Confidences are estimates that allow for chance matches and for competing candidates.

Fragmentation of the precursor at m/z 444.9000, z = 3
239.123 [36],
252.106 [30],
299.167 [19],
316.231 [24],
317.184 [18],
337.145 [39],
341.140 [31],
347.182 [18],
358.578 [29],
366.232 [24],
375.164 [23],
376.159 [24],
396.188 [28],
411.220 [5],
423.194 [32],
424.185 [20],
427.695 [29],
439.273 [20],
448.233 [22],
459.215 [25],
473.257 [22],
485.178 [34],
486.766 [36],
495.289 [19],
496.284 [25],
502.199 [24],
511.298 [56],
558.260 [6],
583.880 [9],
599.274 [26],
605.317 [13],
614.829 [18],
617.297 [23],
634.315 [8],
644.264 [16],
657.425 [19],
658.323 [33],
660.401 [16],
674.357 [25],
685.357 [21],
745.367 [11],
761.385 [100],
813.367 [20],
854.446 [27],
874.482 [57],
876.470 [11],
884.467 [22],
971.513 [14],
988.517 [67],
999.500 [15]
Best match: SGSLNISYHNLK (very likely)
Modifications: none | Calculated monoisotopic mass: 1331.6834 Da | Share of listed intensity explained: 30% | From protein: Iron complex outermembrane recepter protein (SAMN05444388_103414, A0A1M5LCE9) | Species: Flavobacterium johnsoniae | Precursor neutral mass: 1331.678 Da
Ion assignments: b5 459.215, int SYHN 502.199, y4 511.298, y11-17(2+) 614.829, y5 674.357, y6 761.385, y7 874.482, y8-17 971.513, y8 988.517

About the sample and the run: The sample comes from Flavobacterium johnsoniae. Sample details: medium: CYE medium. For digestion, trypsin was used. Mass spectrometer used: timsTOF Pro.